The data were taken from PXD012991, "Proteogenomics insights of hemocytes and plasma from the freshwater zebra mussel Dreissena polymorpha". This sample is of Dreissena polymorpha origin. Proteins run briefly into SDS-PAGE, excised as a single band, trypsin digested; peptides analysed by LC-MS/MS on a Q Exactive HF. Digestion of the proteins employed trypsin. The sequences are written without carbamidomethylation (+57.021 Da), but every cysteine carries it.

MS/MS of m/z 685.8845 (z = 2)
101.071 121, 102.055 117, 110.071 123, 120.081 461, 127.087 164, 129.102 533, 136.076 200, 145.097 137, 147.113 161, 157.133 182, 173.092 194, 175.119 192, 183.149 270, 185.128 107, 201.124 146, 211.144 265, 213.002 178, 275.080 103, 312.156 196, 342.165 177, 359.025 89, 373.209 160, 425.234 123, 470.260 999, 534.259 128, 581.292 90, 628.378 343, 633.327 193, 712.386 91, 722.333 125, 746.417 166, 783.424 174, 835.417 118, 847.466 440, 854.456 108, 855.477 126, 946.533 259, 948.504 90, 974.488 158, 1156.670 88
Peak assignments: [(175.119, "y1"), (534.259, "y5"), (633.327, "y6"), (746.417, "y7"), (847.466, "y8"), (946.533, "y9"), (1156.670, "y11"), (312.156, "b3"), (101.071, "immonium Q")]
First choice: (+42.01)-TAPLVTLVQGSSR
Chance of being right: 0.99
Mods: acetylation on the N-terminus
Elemental formula: C59H103N17O20
Calculated monoisotopic mass: 1369.7565 Da
Precursor mass error: -1.5 ppm
Intensity explained: 22%
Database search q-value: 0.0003
Observed mass: 1369.754 Da
Order not shown by the fragments: T1-A2, Q9-S12